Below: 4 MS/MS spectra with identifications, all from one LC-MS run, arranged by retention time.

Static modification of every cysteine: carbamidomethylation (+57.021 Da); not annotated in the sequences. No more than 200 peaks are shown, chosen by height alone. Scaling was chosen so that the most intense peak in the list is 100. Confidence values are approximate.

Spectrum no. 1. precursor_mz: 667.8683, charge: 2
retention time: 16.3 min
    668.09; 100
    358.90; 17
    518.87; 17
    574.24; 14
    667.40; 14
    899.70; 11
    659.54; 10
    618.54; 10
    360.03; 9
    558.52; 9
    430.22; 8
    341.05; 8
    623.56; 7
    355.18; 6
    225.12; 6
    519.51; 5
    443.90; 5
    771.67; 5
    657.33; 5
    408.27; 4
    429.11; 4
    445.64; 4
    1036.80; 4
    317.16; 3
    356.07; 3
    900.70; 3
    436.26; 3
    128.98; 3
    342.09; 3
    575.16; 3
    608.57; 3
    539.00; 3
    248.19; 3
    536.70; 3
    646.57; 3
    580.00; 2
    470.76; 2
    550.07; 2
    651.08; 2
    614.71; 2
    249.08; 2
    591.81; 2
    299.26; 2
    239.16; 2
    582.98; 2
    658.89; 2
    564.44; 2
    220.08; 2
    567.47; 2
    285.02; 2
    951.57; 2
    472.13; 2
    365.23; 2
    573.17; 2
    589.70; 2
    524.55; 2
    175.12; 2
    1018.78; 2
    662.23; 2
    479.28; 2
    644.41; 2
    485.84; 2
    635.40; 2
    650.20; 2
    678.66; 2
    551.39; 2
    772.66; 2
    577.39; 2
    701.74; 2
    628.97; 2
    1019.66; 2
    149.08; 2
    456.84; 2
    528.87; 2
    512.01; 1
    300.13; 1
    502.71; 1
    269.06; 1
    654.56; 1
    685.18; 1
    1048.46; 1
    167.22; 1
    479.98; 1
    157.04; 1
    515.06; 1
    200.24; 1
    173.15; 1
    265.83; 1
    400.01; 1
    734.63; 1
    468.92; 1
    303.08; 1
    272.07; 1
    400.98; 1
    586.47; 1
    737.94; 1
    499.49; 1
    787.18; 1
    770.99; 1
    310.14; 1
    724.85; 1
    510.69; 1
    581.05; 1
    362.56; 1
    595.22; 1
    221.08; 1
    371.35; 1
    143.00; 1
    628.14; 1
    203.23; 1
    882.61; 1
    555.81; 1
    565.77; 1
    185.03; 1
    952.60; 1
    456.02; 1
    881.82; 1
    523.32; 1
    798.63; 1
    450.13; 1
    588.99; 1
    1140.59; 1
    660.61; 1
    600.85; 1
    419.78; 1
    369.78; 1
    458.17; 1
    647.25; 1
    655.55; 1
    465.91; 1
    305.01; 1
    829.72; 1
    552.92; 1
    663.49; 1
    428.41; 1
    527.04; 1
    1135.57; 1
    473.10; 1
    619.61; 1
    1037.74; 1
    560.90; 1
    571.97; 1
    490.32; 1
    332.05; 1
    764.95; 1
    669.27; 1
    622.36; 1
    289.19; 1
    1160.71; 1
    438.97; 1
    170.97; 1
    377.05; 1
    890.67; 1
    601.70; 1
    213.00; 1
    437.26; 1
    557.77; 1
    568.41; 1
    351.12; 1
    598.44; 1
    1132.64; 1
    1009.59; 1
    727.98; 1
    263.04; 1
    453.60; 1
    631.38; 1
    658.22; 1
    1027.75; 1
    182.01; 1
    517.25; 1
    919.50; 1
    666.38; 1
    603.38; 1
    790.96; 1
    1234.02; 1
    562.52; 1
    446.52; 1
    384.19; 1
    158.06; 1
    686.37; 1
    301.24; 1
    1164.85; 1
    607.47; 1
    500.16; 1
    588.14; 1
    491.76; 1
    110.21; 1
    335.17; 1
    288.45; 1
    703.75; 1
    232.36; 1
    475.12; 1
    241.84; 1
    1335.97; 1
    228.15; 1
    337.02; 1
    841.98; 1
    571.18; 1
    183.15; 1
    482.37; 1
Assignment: VAQHQNVIQAAR (very high, 99%)
Error: +0.4 ppm
Bonds covered: 10 of 11
Fragment matches: immonium H (110.21), y1 (175.12), b3 (299.26), y3 (317.16), a4 (408.27), b4 (436.26), b4 M+1 (437.26), y9^2 (518.87), y5 (558.52), b5 (564.44), y10^2 (582.98), y11^2 (618.54), parent-18^2 (658.89), b6 (678.66), y7 (771.67), y7 M+1 (772.66), b8 (890.67), y8 (899.70), y8 M+1 (900.70), b9 (1018.78), y9 (1036.80), y9 M+1 (1037.74), b11 (1160.71), y10 (1164.85)

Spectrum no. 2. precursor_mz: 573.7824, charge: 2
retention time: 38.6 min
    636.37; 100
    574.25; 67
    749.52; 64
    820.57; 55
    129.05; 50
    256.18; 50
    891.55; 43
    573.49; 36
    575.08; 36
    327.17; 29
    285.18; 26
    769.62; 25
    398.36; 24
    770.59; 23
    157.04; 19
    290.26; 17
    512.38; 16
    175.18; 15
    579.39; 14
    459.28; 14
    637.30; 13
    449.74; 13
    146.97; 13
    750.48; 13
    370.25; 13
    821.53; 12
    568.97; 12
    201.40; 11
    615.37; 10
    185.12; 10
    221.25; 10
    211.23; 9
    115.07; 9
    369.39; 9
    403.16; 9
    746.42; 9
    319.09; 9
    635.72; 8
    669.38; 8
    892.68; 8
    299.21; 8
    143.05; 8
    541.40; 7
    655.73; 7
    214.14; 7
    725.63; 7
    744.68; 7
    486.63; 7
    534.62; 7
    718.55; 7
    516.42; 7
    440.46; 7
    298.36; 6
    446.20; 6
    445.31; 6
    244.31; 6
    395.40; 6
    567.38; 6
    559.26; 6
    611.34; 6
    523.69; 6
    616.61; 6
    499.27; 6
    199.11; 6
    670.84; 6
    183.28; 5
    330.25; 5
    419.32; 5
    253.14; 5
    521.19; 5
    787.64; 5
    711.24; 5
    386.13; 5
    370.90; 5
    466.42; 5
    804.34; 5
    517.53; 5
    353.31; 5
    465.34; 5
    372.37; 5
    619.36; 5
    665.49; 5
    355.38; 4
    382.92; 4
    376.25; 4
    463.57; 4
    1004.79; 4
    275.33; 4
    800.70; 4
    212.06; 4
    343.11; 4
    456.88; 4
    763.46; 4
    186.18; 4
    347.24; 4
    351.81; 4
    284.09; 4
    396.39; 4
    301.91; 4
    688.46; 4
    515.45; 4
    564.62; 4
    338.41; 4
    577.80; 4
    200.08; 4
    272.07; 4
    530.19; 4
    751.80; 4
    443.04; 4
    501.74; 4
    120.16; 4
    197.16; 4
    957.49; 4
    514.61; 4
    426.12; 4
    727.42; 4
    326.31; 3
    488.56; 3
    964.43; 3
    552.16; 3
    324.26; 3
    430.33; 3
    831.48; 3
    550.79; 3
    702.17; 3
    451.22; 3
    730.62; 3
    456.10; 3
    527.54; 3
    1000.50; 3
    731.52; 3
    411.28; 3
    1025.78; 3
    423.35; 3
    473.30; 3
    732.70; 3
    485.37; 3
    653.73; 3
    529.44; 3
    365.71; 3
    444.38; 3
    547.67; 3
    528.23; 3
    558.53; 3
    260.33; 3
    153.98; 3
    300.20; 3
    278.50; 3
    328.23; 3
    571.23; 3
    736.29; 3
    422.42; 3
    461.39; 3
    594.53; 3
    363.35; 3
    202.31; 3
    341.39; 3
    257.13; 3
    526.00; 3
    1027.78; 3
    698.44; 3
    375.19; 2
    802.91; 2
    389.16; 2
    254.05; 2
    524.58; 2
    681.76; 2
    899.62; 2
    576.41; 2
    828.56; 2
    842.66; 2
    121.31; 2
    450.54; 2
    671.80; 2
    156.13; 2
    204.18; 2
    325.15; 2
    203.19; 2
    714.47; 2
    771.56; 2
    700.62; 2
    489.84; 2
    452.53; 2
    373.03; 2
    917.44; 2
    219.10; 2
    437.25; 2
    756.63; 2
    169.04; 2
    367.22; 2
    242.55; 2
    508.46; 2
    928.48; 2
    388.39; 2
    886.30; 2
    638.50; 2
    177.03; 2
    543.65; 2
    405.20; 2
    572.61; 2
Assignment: AAIAALGCEDR (very high, 99%)
Error: +0.3 ppm
Bonds covered: 8 of 10
Fragment matches: a2 (115.07), y1 (175.18), b3 (256.18), y2 (290.26), b4 (327.17), b5 (398.36), y3 (419.32), y4 (579.39), y5 (636.37), y5 M+1 (637.30), y6 (749.52), y6 M+1 (750.48), y7 (820.57), y7 M+1 (821.53), y8 (891.55), y8 M+1 (892.68)

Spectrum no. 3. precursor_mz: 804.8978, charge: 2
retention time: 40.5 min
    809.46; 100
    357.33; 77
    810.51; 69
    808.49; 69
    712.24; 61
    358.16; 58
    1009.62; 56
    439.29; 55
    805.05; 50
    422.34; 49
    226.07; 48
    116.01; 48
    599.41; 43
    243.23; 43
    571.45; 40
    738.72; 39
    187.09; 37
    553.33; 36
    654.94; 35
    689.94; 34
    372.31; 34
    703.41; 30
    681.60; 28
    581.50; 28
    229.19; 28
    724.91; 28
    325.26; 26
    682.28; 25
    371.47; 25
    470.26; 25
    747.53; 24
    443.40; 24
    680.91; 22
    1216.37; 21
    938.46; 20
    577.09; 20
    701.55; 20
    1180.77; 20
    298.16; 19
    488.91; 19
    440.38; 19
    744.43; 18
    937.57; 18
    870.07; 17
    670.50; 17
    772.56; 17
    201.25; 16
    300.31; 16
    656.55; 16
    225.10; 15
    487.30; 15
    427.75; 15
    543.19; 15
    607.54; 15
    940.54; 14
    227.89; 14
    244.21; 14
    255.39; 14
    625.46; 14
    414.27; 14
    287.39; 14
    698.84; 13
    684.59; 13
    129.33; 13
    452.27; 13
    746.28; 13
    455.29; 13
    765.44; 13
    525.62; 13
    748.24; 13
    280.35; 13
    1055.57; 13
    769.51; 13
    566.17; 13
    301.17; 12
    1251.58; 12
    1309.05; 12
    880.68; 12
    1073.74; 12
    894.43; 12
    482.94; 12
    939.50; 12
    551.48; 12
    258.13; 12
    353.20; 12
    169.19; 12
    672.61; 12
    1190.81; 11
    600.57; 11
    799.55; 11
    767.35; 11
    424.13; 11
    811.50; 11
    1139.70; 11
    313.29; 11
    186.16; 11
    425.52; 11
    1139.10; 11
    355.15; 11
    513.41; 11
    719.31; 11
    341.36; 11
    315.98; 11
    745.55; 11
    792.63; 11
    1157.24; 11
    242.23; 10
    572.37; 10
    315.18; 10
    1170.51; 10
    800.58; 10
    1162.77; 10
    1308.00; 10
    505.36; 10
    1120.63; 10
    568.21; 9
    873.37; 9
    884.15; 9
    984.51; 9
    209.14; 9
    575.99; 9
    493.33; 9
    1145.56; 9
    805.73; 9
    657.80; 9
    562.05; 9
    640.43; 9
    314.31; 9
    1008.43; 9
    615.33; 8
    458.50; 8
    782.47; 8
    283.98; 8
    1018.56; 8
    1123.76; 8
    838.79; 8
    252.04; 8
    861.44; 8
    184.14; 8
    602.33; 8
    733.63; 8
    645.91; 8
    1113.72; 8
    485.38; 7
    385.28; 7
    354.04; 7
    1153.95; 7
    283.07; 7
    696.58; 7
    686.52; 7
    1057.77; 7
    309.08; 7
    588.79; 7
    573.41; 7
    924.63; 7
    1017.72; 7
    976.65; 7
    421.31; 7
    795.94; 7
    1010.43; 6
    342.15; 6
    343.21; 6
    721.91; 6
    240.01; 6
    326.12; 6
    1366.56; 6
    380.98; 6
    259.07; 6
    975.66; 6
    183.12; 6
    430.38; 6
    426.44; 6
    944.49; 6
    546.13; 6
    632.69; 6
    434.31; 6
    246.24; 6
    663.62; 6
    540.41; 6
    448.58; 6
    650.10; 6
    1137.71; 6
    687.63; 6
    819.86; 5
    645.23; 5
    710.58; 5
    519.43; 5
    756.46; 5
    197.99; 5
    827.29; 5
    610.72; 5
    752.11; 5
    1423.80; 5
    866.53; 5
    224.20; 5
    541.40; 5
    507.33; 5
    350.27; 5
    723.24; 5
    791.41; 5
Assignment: NKPVPAETGDIGQDAP (very high, 99%)
Error: +1.2 ppm
Bonds covered: 11 of 15
Fragment matches: y1 (116.01), y2-18 (169.19), y2 (187.09), b2-18 (225.10), b2-17 (226.07), b2 (243.23), b4-18 (421.31), b4-17 (422.34), y4 (430.38), b4 (439.29), b4 M+1 (440.38), y5-17 (470.26), y5 (487.30), b5-17 (519.43), b6 (607.54), b7-17 (719.31), y8 (772.56), a9 (866.53), y9 (873.37), b9 (894.43), b10 (1009.62), b10 M+1 (1010.43), y12 (1170.51), y14 (1366.56)

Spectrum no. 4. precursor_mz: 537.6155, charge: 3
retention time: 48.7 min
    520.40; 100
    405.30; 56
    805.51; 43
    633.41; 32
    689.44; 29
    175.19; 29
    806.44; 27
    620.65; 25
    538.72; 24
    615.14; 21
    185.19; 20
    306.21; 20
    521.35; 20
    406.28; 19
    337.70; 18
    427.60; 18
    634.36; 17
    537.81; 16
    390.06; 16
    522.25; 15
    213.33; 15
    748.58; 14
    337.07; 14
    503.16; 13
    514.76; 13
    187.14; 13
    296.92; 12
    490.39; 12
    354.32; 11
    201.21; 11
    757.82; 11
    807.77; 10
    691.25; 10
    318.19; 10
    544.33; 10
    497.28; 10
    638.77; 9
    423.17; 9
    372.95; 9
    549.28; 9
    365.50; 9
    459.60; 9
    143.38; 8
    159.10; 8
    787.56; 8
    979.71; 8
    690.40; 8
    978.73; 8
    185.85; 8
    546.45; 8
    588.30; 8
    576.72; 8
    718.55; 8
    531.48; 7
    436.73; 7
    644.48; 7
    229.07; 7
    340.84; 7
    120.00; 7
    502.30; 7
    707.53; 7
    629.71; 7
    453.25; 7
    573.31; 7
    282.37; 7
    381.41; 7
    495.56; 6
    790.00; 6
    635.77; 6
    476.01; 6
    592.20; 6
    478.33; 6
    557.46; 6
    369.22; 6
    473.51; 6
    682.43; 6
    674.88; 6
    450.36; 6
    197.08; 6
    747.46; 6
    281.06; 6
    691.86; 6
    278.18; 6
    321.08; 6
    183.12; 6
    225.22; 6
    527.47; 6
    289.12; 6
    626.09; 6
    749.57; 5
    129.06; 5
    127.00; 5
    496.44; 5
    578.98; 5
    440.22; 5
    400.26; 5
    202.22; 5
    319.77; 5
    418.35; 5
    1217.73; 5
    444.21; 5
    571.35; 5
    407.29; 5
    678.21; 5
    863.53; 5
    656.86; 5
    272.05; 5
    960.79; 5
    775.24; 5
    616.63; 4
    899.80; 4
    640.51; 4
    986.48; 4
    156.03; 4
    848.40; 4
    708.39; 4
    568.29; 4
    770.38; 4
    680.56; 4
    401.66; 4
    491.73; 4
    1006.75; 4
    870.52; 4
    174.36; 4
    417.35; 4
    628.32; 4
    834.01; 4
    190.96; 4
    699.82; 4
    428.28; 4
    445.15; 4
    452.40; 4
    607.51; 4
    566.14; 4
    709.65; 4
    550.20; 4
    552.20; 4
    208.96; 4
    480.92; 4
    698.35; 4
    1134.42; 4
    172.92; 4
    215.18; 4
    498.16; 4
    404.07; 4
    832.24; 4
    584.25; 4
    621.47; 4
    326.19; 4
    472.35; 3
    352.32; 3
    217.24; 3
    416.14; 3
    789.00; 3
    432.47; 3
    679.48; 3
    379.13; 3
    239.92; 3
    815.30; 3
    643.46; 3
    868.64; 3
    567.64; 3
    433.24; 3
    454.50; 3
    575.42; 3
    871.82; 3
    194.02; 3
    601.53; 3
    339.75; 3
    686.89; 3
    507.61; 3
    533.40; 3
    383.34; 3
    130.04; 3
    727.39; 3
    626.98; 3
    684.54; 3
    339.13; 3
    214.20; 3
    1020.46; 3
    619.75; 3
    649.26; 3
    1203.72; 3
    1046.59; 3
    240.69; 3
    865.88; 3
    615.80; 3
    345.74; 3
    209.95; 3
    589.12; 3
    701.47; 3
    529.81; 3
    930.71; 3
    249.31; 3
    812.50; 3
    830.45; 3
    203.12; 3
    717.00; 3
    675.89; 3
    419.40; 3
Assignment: LVQHAASVGDLDVMR (very high, 99%)
Error: +0.0 ppm
Bonds covered: 11 of 14
Fragment matches: y1 (175.19), a2 (185.19), b2 (213.33), y2 (306.21), b7^2 (354.32), y3 (405.30), y3 M+1 (406.28), b4 (478.33), y4 (520.40), y4 M+1 (521.35), b5 (549.28), b5 M+1 (550.20), y5 (633.41), y5 M+1 (634.36), b7-18 (689.44), b7 (707.53), y6 (748.58), y7 (805.51), y7 M+1 (806.44), b9 (863.53)

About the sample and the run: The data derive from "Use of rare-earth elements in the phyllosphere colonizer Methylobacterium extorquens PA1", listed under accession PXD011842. Species of origin: Methylorubrum extorquens PA1. Conditions of this sample: strain: PA1; material: bacterial cells. Peptides were produced with trypsin as the protease. Setup: Orbitrap Fusion, HCD. Low-resolution MS/MS; allow 0.5 m/z on fragment masses.